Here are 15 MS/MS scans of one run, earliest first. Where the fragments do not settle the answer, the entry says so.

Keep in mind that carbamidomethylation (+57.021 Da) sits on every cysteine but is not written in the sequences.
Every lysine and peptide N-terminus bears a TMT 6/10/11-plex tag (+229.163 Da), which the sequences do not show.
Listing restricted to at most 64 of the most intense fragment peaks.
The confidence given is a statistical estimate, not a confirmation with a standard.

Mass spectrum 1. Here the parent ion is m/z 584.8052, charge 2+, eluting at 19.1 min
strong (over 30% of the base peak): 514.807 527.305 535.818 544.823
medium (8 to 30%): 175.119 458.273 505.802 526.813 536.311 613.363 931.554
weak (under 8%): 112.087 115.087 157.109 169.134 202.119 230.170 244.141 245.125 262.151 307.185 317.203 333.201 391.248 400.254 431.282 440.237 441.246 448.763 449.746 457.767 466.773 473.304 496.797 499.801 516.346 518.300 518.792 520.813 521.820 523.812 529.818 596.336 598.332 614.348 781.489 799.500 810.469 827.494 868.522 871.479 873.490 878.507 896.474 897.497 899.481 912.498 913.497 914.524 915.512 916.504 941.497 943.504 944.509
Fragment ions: y1 +R 175.119 | y2 +S 262.151 | y4 +PV 458.273 | b1 +S 317.203 | b2 +R 473.304 | y1-H2O 157.109 | y2-H2O 244.141 | y2-NH3 245.125 | y4-NH3 441.246 | y6-H3PO4 598.332 | b4-H3PO4 613.363 | b4-H3PO4^2+ 307.185 | b7-H3PO4^2+ 448.763 | a3 516.346 | p-H3PO4^2+ 535.818 | Imm-R-NH3 112.087 | tag ion 230.170
Rank 1: SRAS[Phospho]PVSR, very high
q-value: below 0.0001 | From protein: Serine/arginine repetitive matrix protein 2 (Srrm2, Q8BTI8) | Position in protein: 1866-1873 | Taxon: Mus musculus

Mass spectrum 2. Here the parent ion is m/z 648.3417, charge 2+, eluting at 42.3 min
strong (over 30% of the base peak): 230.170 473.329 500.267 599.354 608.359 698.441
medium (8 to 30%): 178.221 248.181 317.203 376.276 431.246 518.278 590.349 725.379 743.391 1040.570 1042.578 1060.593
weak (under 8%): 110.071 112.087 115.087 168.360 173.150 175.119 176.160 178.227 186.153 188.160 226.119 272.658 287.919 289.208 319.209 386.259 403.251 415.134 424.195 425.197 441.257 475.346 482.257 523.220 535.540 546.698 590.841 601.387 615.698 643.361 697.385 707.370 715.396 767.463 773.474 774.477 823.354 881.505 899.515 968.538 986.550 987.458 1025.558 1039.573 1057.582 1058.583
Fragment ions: y1 +K 376.276 | y2 +P 473.329 | y3 +Q 601.387 | y4 +P 698.441 | b1 +S 317.203 | b2 +N 431.246 | b5 +S[Phospho]PQ 823.354 | y5-H3PO4 767.463 | y6-H3PO4 881.505 | y6-H3PO4^2+ 441.257 | b3-H3PO4 500.267 | b5-H3PO4 725.379 | a1 289.208 | a2 403.251 | p-H3PO4^2+ 599.354 | int PQ 226.119 | tag ion 230.170
Rank 1: SNS[Phospho]PQPK, very high
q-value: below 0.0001 | From protein: Serine/arginine repetitive matrix protein 2 (Srrm2, Q8BTI8) | Position in protein: 812-818 | Taxon: Mus musculus

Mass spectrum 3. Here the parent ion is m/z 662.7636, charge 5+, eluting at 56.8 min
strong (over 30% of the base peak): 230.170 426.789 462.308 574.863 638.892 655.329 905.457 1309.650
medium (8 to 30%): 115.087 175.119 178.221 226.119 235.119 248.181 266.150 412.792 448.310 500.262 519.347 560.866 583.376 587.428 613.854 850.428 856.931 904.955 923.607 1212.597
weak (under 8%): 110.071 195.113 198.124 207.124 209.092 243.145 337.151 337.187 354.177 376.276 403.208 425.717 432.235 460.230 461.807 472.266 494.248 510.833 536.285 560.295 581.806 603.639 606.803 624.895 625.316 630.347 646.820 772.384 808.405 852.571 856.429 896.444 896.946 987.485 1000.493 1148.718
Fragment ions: y1 +R 175.119 | y5 625.316 | y7 +PQ 850.428 | y7^2+ 425.717 | y8 +H 987.485 | y8^2+ 494.248 | y10 +PQ 1212.597 | y10^2+ 606.803 | y11 +P 1309.650 | y11^2+ 655.329 | y13^2+ +PH 772.384 | y15^2+ +PA 856.429 | y16^2+ +P 904.955 | y16^3+ 603.639 | b1 +K 587.428 | b4 +PPA 852.571 | b4^2+ 426.789 | b5 +A 923.607 | b5^2+ 462.308 | b6^2+ +P 510.833 | b7 +Q 1148.718 | b7^2+ 574.863 | b8^2+ +Q 638.892 | y11-NH3^2+ 646.820 | y16-NH3^2+ 896.444 | int PP 195.113 | int PQ-CO 198.124 | int PH-CO 207.124 | int PQ 226.119 | int PH 235.119 | int PPA 266.150 | int PPAA 337.187 | int PQQ 354.177 | int PAPH 403.208 | int HPPQ 460.230 | int PPAPH 500.262 | Imm-H 110.071 | tag ion 230.170 | y15^2+ isotope 856.931 | y16-NH3^2+ isotope 896.946 | y16^2+ isotope 905.457
Rank 1: KPPAAPQQPQPPAPHPPQHPQNQAHR, very high
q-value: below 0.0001 | From protein: Cytoskeleton-associated protein 4 (Ckap4, Q8BMK4) | Position in protein: 35-60 | Taxon: Mus musculus

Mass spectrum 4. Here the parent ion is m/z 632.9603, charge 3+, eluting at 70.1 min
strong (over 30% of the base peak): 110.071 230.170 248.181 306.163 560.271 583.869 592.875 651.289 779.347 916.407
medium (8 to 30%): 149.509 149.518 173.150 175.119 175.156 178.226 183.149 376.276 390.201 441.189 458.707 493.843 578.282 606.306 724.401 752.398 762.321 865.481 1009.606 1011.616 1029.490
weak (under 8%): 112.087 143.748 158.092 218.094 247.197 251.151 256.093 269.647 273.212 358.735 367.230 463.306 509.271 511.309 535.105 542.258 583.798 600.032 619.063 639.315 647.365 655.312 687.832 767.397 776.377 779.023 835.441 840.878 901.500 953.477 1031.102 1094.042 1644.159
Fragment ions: y1 +R 175.119 | y5 651.289 | y6 +Q 779.347 | y7 +H 916.407 | y7^2+ 458.707 | y8 +L 1029.490 | b1 +C 390.201 | b9^2+ 687.832 | y1-NH3 158.092 | y6-NH3 762.321 | b3-H3PO4 560.271 | Imm-H 110.071 | Imm-R-NH3 112.087 | tag ion 230.170
Rank 1: CST[Phospho]PLLHQQCTSR, moderate; or CS[Phospho]TPLLHQQCTSR, very low
From protein: Chromodomain-helicase-DNA-binding protein 8 (Chd8, Q09XV5) | Position in protein: 1982-1994 | Taxon: Mus musculus

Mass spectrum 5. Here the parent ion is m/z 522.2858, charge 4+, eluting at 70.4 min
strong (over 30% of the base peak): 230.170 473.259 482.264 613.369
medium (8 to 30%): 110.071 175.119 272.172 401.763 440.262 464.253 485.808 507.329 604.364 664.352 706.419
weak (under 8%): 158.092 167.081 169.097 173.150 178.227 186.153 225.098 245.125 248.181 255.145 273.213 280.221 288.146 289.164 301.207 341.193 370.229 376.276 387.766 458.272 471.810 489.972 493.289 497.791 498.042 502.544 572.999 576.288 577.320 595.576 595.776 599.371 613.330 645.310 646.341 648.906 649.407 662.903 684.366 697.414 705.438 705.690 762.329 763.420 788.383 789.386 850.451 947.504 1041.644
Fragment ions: y1 +R 175.119 | y2 +P 272.172 | y6 762.329 | b3^2+ +TNK 401.763 | b5^2+ +PA 485.808 | b6 +A 1041.644 | b8^2+ +PS 613.369 | b9^2+ +V 662.903 | b10^2+ +S 706.419 | y1-NH3 158.092 | y2-NH3 255.145 | y3-H3PO4 341.193 | y4-H3PO4 440.262 | y5-H3PO4 577.320 | y5-H3PO4^2+ 289.164 | y6-H3PO4 664.352 | y7-H3PO4 763.420 | y8-H3PO4 850.451 | y9-H3PO4 947.504 | b8-H2O^2+ 604.364 | b10-H2O^2+ 697.414 | p-H3PO4^4+ 497.791 | int PA 169.097 | int SH 225.098 | Imm-H 110.071 | tag ion 230.170 | p-H3PO4^4+ isotope 498.042
Rank 1: TNKPAAPSVSHVS[Phospho]PR, very high
From protein: ATR-interacting protein (Atrip, Q8BMG1) | Position in protein: 212-226 | Taxon: Mus musculus

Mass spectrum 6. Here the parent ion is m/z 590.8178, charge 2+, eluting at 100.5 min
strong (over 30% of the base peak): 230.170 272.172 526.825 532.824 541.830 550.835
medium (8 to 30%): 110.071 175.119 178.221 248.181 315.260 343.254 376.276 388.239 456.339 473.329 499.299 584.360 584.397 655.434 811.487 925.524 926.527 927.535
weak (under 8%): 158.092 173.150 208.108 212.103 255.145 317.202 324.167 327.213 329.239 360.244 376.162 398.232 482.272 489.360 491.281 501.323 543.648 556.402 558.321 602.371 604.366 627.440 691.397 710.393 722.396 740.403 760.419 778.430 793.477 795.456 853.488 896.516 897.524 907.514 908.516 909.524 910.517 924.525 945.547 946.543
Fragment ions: y1 +R 175.119 | y2 +P 272.172 | b1 +L 343.254 | b2 +L 456.339 | b3 +Q 584.397 | b4 +A 655.434 | y1-NH3 158.092 | y2-NH3 255.145 | y7-H3PO4 740.403 | b6-H3PO4 811.487 | a1 315.260 | a3 556.402 | a4 627.440 | p-H3PO4^2+ 541.830 | tag ion 230.170
Rank 1: LLQASS[Phospho]PR, high
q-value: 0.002 | From protein: TATA box-binding protein-associated factor RNA polymerase I subunit C (Taf1c, Q6PDZ2) | Position in protein: 571-578 | Taxon: Mus musculus

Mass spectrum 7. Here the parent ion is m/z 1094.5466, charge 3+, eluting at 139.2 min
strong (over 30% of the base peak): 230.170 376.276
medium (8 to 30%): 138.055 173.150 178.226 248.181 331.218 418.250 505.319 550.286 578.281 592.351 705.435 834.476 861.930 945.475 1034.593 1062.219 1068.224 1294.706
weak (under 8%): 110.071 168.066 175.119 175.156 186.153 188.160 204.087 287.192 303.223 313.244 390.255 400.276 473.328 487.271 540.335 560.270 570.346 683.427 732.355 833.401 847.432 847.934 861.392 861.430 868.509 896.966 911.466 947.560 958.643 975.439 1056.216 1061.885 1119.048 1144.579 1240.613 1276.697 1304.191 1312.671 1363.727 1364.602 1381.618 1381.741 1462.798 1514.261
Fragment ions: y1 +K 376.276 | y2 +E 505.319 | y3 +S 592.351 | y4 +I 705.435 | y5 +E 834.476 | y6 +L 947.560 | y7 +S 1034.593 | y9 +PY 1294.706 | b1 +T 331.218 | b2 +S 418.250 | b3 +C 578.281 | b5 +PG 732.355 | b6 +E 861.392 | b7 +N 975.439 | b12 1364.602 | b13^2+ +K 861.430 | y9-H2O 1276.697 | y10-H3PO4 1363.727 | y11-H3PO4 1462.798 | b3-H2O 560.270 | b15-H3PO4^2+ 945.475 | b18-H3PO4^2+ 1119.048 | a1 303.223 | a2 390.255 | a3 550.286 | a6 833.401 | p-H3PO4^3+ 1061.885 | tag ion 230.170 | b13^2+ isotope 861.930
Rank 1: TSCPGENTSSGGKVS[Phospho]PYSLEISEK, high
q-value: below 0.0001 | From protein: tRNA endonuclease ANKZF1 (Ankzf1, Q80UU1) | Position in protein: 72-95 | Taxon: Mus musculus

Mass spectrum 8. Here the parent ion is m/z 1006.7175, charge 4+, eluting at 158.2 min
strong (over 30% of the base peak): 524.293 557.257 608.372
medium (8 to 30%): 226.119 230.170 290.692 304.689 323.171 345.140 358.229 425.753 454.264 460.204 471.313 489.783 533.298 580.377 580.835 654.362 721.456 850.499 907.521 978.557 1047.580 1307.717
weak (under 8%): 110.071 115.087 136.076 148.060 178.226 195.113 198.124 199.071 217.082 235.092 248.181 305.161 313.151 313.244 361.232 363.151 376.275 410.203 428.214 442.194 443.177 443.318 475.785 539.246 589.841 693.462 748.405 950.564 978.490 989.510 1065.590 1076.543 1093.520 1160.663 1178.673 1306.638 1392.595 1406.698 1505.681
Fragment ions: y1 +E 148.060 | y2 +S 235.092 | y3 +Q 363.151 | y4 +P 460.204 | y5 +P 557.257 | b1 +Q 358.229 | b2 +L 471.313 | b3 +H 608.372 | b3^2+ 304.689 | b4 +I 721.456 | b4^2+ 361.232 | b5 +E 850.499 | b5^2+ 425.753 | b6 +G 907.521 | b6^2+ 454.264 | b7 +A 978.557 | b7^2+ 489.783 | b8 +S 1065.590 | b8^2+ 533.298 | b9 +L 1178.673 | b9^2+ 589.841 | b10 +E 1307.717 | b10^2+ 654.362 | y2-H2O 217.082 | y3-H2O 345.140 | y4-H2O 442.194 | y4-NH3 443.177 | y5-H2O 539.246 | b8-H2O 1047.580 | b8-H2O^2+ 524.293 | b9-H2O 1160.663 | b9-H2O^2+ 580.835 | b22-H3PO4^2+ 1406.698 | a2 443.318 | a3 580.377 | a4 693.462 | a7 950.564 | int PP 195.113 | int QP-CO 198.124 | int QP 226.119 | int PQS 313.151 | int QPP 323.171 | int PPQS 410.203 | Imm-H 110.071 | tag ion 230.170
Rank 1: QLHIEGASLELSDDDTES[Phospho]KTSDVNDTQPPQSE, very low; or QLHIEGASLELS[Phospho]DDDTESKTSDVNDTQPPQSE, very low; or QLHIEGASLELSDDDTESKTS[Phospho]DVNDTQPPQSE, very low; or QLHIEGASLELSDDDTESKT[Phospho]SDVNDTQPPQSE, very low
From protein: Myosin-10 (Myh10, Q61879) | Position in protein: 1945-1976 | Taxon: Mus musculus

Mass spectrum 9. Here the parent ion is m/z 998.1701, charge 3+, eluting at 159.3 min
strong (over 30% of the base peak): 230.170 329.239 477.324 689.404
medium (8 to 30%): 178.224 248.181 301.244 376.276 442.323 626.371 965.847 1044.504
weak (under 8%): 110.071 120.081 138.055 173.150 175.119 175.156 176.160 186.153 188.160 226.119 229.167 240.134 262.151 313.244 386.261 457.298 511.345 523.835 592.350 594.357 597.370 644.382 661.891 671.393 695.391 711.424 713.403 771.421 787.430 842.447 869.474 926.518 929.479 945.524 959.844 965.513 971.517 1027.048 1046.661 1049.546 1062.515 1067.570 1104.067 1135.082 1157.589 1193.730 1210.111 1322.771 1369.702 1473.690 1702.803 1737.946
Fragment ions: y1 +K 376.276 | y2 +T 477.324 | y3 +D 592.350 | y4 +P 689.404 | y5 +K 1046.661 | y5^2+ 523.835 | y6 +F 1193.730 | y6^2+ 597.370 | y7 +E 1322.771 | y7^2+ 661.891 | y8^2+ +V 711.424 | y12 1737.946 | y12^2+ 869.474 | y15^2+ +SDI 1027.048 | y17^2+ +SE 1135.082 | b1 +V 329.239 | b2 +I 442.323 | y4-H2O 671.393 | b3-H3PO4 511.345 | b4-H3PO4 626.371 | b5-H3PO4 713.403 | b6-H3PO4 842.447 | b7-H3PO4 929.479 | b8-H3PO4 1044.504 | b9-H3PO4 1157.589 | b13-H3PO4 1473.690 | a1 301.244 | p-H3PO4^3+ 965.513 | Imm-F 120.081 | tag ion 230.170
Rank 1: VIS[Phospho]DSESDIGGSDVEFKPDTK, low; or VISDS[Phospho]ESDIGGSDVEFKPDTK, very low
From protein: DNA mismatch repair protein Msh6 (Msh6, P54276) | Position in protein: 250-270 | Taxon: Mus musculus

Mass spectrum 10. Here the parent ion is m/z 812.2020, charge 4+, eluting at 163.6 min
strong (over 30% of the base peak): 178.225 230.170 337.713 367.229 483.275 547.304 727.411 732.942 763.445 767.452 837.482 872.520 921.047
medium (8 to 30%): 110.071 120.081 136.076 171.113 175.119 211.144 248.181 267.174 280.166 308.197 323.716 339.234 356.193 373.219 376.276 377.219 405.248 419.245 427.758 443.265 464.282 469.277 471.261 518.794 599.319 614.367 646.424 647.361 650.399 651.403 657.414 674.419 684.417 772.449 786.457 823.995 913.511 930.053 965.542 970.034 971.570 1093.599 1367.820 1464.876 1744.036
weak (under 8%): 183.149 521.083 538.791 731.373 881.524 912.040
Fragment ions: y1 +R 175.119 | y3 +PT 373.219 | y5^2+ +SV 280.166 | y7 +PA 727.411 | y9 +SV 913.511 | y11 +PK 1367.820 | y11^2+ 684.417 | y12 +P 1464.876 | y12^2+ 732.942 | y16^2+ 970.034 | b1 +H 367.229 | b2 +P 464.282 | b4 +PL 674.419 | b4^2+ 337.713 | b5 +Y 837.482 | b5^2+ 419.245 | b6 +Q 965.542 | b6^2+ 483.275 | b7^2+ +A 518.794 | b8 +G 1093.599 | b8^2+ 547.304 | y3-NH3 356.193 | y13-H3PO4^2+ 767.452 | y14-H3PO4^2+ 823.995 | y15-H3PO4 1744.036 | y15-H3PO4^2+ 872.520 | y16-H3PO4^2+ 921.047 | y17-H3PO4^2+ 971.570 | b8-NH3^2+ 538.791 | a1 339.234 | a4 646.424 | int GL 171.113 | int PL-CO 183.149 | int PL 211.144 | int PPL 308.197 | int PPLY 471.261 | int PPLYQ 599.319 | Imm-H 110.071 | Imm-Y 136.076 | tag ion 230.170
Rank 1: HPPLYQAGLTPPLS[Phospho]PPKSVPASVPTR, very high
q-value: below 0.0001 | From protein: Proline-rich protein 12 (Prr12, E9PYL2) | Position in protein: 1286-1311 | Taxon: Mus musculus

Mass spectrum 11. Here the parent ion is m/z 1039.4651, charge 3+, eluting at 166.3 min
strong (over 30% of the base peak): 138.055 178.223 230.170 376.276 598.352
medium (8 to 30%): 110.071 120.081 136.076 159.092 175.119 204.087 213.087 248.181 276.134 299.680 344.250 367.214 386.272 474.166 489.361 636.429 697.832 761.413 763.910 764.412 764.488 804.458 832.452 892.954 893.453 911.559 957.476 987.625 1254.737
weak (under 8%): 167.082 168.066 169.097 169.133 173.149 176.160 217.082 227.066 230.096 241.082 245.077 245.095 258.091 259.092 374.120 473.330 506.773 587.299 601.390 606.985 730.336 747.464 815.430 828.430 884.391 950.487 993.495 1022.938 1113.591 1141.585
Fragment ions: y1 +K 376.276 | y2 +I 489.361 | y3 +F 636.429 | y4 +Q 764.488 | y5 +F 911.559 | b1 +R 386.272 | b3 +PD 598.352 | b3^2+ 299.680 | b4 +Y 761.413 | b5 +A 832.452 | y4-NH3 747.464 | b5-NH3 815.430 | b8-CH4SO 1141.585 | a5 804.458 | int DEE 374.120 | Imm-F 120.081 | Imm-Y 136.076 | tag ion 230.170
Rank 1: RPDYAPM[Oxidation]ESS[Phospho]DEEDEEFQFIK, low; or RPDYAPM[Oxidation]ES[Phospho]SDEEDEEFQFIK, very low
From protein: Microfibrillar-associated protein 1A (Mfap1a, C0HKD8) | Position in protein: 44-64 | Taxon: Mus musculus

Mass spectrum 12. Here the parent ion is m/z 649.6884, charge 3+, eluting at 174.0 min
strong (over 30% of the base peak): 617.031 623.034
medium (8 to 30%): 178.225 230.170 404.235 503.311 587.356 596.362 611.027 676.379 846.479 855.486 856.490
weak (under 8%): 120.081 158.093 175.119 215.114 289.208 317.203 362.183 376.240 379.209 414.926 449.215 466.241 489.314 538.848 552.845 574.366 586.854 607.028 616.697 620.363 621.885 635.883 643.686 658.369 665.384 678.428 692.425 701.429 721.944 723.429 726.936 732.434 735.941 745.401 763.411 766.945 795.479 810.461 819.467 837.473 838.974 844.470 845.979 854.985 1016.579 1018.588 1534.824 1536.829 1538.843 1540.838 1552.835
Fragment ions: y1 +R 175.119 | y3 +FG 379.209 | y4 +S 466.241 | y6 +PL 676.379 | b1 +S 317.203 | b2 +S 404.235 | b5^2+ +PFK 503.311 | b6^2+ +V 552.845 | y1-NH3 158.093 | y2-NH3 215.114 | y3-NH3 362.183 | y4-NH3 449.215 | y6-H2O 658.369 | y7-H3PO4 745.401 | y8-H3PO4 844.470 | y11-H3PO4^2+ 723.429 | y11-H2O^2+ 763.411 | y12-H3PO4^2+ 766.945 | b7-H3PO4^2+ 587.356 | b8-H3PO4^2+ 635.883 | b9-H3PO4^2+ 692.425 | b10-H3PO4^2+ 735.941 | a1 289.208 | a2 376.240 | p-H3PO4^3+ 617.031 | p-H2O^3+ 643.686 | Imm-F 120.081 | tag ion 230.170
Rank 1: SSPFKVS[Phospho]PLSFGR, very high
From protein: Caveolae-associated protein 2 (Cavin2, Q63918) | Position in protein: 287-299 | Taxon: Mus musculus

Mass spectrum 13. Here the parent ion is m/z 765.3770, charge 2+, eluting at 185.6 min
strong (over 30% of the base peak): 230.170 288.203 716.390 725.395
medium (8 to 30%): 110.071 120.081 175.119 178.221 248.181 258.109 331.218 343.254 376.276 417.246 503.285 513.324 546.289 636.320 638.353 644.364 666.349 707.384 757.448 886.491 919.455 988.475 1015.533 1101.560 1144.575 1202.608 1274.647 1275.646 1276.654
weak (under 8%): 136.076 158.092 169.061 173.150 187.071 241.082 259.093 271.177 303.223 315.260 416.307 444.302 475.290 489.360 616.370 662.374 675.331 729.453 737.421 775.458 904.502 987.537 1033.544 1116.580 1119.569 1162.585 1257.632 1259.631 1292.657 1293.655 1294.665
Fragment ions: y1 +R 175.119 | y2 +I 288.203 | y3 +E 417.246 | y4 +E 546.289 | y5 +E 675.331 | y7 +MI 919.455 | b1 +T 331.218 | b2 +L 444.302 | y1-NH3 158.092 | y2-NH3 271.177 | y8-H3PO4 988.475 | y9-H3PO4 1101.560 | b3-H3PO4 513.324 | b4-H3PO4 644.364 | b5-H3PO4 757.448 | b6-H3PO4 886.491 | b7-H3PO4 1015.533 | b8-H3PO4 1144.575 | a1 303.223 | a2 416.307 | p-H3PO4^2+ 716.390 | int EE-H2O 241.082 | int EE 259.093 | tag ion 230.170
Rank 1: TLS[Phospho]MIEEEIR, very high
From protein: PALM2-AKAP2 fusion protein (Pakap, O54931) | Position in protein: 934-943 | Taxon: Mus musculus

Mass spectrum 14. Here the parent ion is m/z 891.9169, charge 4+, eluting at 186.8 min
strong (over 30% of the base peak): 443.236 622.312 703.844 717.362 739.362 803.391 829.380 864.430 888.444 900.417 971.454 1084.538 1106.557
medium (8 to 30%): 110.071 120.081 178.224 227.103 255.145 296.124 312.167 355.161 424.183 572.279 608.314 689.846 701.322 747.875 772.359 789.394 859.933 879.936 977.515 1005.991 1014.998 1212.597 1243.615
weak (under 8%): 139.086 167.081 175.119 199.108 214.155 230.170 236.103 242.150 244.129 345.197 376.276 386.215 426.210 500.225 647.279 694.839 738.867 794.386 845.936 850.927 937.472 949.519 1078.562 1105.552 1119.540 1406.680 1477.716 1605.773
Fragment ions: y1 +R 175.119 | y4 +GGP 386.215 | y5 +G 443.236 | y6 +E 572.279 | y7 +E 701.322 | y8 +A 772.359 | y9 +G 829.380 | y10 +A 900.417 | y11 +A 971.454 | y12 +L 1084.538 | y13 +Q 1212.597 | b1 +D 345.197 | b5 717.362 | b6 +F 864.430 | b7 +I 977.515 | b8 +E 1106.557 | b9 +H 1243.615 | b9^2+ 622.312 | b10 +Y 1406.680 | b10^2+ 703.844 | b11 +A 1477.716 | b11^2+ 739.362 | b12 +Q 1605.773 | b12^2+ 803.391 | b13^2+ +L 859.933 | b14^2+ +G 888.444 | y2-NH3 255.145 | y3-NH3 312.167 | y5-NH3 426.210 | b10-H2O^2+ 694.839 | b12-H2O^2+ 794.386 | b13-H2O^2+ 850.927 | b14-NH3^2+ 879.936 | b17-H3PO4^2+ 1014.998 | a7 949.519 | a8 1078.562 | int PE-CO 199.108 | int QL-CO 214.155 | int PE 227.103 | int QL 242.150 | int PEQ 355.161 | int HYAQ 500.225 | Imm-H 110.071 | Imm-F 120.081 | tag ion 230.170
Rank 1: DSLGDFIEHYAQLGPSS[Phospho]PEQLAAGAEEGGGPR, moderate; or DSLGDFIEHYAQLGPS[Phospho]SPEQLAAGAEEGGGPR, very low
From protein: Transcriptional regulator protein Pur-beta (Purb, O35295) | Position in protein: 97-128 | Taxon: Mus musculus

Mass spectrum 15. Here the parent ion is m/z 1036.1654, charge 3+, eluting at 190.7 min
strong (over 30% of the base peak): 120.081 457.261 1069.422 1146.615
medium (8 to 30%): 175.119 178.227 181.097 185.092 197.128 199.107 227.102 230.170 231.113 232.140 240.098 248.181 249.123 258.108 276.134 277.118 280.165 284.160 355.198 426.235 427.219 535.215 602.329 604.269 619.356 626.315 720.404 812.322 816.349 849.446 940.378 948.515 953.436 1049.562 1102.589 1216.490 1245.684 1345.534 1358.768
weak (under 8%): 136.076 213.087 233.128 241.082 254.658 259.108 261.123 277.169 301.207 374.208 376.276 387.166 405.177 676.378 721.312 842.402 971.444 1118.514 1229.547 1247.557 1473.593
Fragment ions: y1 +R 175.119 | y5 619.356 | y6 +T 720.404 | y7 +E 849.446 | y8 +V 948.515 | y9 +T 1049.562 | y10 +P 1146.615 | y11 +V 1245.684 | y12 +I 1358.768 | b1 +A 301.207 | b5 812.322 | b6 +Q 940.378 | b7 +E 1069.422 | b8 +F 1216.490 | b9 +E 1345.534 | b10 +Q 1473.593 | y5-NH3 602.329 | b3-H3PO4 457.261 | b6-H3PO4 842.402 | b7-H3PO4 971.444 | b8-H3PO4 1118.514 | b9-H3PO4 1247.557 | int PT-H2O 181.097 | int VP 197.128 | int PT 199.107 | int PY-CO 233.128 | int QE-H2O 240.098 | int EF-CO 249.123 | int QE 258.108 | int EF-H2O 259.108 | int PY 261.123 | int QF 276.134 | int EF 277.118 | int PYL 374.208 | int QEF-H2O 387.166 | int QEF 405.177 | int PTVE 427.219 | Imm-F 120.081 | Imm-Y 136.076 | tag ion 230.170
Rank 1: ASS[Phospho]PCQEFEQFQIVPTVETPYLAR, moderate; or AS[Phospho]SPCQEFEQFQIVPTVETPYLAR, very low
From protein: Kinesin-like protein KIF1B (Kif1b, Q60575) | Position in protein: 1657-1680 | Taxon: Mus musculus

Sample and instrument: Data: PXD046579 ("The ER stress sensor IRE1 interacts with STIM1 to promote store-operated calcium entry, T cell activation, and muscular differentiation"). Organism(s): Mus musculus. Lysis, trypsin digestion, TMT labelling, pooling, Fe-NTA phosphopeptide enrichment; nanoLC C18 180 min gradient on Orbitrap Fusion Lumos, DDA with HCD MS2 in Orbitrap. Conditions of this sample: strain: mouse embryonic fibroblasts; material: cells; medium: 25 mM glucose medium; extract: Fe-NTA phosphopeptide enrichment; mixed genotypes: IRE1 knockout and IRE1 knockout with IRE1-HA re-expression. Protease: trypsin. Acquisition: HCD on Orbitrap Fusion Lumos.